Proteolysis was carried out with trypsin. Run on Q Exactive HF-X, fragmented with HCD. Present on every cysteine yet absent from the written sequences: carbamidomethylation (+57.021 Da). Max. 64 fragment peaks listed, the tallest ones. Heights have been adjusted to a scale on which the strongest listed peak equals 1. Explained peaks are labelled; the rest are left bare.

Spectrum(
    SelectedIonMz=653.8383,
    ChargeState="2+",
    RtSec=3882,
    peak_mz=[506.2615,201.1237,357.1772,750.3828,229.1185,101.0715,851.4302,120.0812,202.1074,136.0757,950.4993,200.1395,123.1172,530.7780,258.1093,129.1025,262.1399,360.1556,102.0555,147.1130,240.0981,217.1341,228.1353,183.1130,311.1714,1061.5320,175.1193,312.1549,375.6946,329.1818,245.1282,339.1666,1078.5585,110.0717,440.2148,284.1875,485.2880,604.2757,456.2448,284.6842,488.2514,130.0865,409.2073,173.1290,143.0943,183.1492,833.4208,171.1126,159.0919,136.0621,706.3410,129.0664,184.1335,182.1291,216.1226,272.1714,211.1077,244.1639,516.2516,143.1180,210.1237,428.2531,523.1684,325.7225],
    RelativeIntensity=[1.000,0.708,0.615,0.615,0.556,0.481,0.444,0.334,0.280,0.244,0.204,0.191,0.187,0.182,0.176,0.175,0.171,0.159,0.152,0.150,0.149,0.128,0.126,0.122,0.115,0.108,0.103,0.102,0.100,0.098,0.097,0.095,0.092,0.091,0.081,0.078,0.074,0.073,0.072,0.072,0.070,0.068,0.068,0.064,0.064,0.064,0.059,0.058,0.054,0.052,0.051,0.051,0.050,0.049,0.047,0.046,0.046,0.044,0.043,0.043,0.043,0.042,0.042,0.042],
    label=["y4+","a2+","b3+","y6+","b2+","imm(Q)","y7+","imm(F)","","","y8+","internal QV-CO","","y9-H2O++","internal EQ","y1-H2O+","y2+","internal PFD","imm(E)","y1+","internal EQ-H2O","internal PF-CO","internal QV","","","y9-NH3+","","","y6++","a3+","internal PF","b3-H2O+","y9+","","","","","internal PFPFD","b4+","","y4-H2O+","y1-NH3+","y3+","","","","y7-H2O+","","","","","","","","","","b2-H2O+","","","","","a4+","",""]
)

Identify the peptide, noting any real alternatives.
{"VEQVTPFPFDK": 0.99}

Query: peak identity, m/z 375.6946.
The peak at m/z 375.6946 comes from y6++, that is, the last 6 residues (PFPFDK), charge 2+.

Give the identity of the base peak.
m/z 506.2615 is y4+: the last 4 residues (PFDK), charge 1+.

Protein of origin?
Oxoglutarate dehydrogenase E1 subunit, C-terminal (OGDC, D7FKZ1), residues 24 to 34.

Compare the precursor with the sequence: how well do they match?
Against the calculated m/z of 653.8375, the error is +1.2 ppm.